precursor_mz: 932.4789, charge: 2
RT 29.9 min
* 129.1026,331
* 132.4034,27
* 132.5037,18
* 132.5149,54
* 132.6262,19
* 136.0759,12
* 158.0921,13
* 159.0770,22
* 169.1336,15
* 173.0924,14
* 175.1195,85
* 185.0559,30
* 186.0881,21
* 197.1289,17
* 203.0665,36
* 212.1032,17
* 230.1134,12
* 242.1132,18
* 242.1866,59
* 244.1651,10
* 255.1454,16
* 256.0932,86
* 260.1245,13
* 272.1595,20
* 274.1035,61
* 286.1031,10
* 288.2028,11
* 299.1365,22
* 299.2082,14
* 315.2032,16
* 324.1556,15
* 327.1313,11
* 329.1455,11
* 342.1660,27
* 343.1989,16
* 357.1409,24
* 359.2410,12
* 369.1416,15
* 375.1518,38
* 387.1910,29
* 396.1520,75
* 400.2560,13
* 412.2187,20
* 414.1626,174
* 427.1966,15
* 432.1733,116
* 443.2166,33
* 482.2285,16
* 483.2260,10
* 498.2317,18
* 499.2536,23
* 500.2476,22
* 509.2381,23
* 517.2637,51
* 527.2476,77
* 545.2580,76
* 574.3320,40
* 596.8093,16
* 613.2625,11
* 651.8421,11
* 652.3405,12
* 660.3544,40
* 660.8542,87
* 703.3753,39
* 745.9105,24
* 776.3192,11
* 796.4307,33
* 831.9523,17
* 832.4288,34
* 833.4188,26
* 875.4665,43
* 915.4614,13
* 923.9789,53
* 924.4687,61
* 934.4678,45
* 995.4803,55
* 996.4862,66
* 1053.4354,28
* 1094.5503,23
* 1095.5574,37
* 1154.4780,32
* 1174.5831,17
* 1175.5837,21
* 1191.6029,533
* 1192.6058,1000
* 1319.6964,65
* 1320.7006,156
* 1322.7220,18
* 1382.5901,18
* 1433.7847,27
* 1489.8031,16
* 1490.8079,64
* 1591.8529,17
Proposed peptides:
- DSATGLKPVYEESQALR: secure
Mods: none
Intensity explained: 40%
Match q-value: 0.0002
Observed mass: 1862.943 Da
Assigned peaks: {"136.0759": "imm Y", "158.0921": "y1-NH3+", "175.1195": "y1+", "185.0559": "b2-H2O+", "203.0665": "b2+", "212.1032": "int. ATG-H2O", "230.1134": "int. ATG", "242.1132": "int. SAT-H2O", "256.0932": "b3-H2O+", "260.1245": "int. SAT", "272.1595": "int. TGL", "274.1035": "b3+", "288.2028": "y2+", "299.2082": "int. GLK", "343.1989": "int. ATGL", "357.1409": "b4-H2O+", "359.2410": "y3+", "375.1518": "b4+", "400.2560": "int. TGLK", "414.1626": "b5-H2O+", "432.1733": "b5+", "517.2637": "a6+", "527.2476": "b6-H2O+", "545.2580": "b6+", "574.3320": "y5+", "651.8421": "y11-NH3++", "652.3405": "y11-NH3++ 13C", "660.3544": "y11++", "703.3753": "y6+", "995.4803": "y8+", "996.4862": "y8+ 13C", "1094.5503": "y9+", "1174.5831": "y10-NH3+", "1175.5837": "y10-NH3+ 13C", "1191.6029": "y10+", "1319.6964": "y11+", "1489.8031": "y13+"}

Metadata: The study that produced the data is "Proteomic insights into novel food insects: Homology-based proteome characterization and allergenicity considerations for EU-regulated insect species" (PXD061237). Recorded for this sample: material: dried whole insect powder. Protease for the digest: trypsin. Instrument = Q Exactive HF.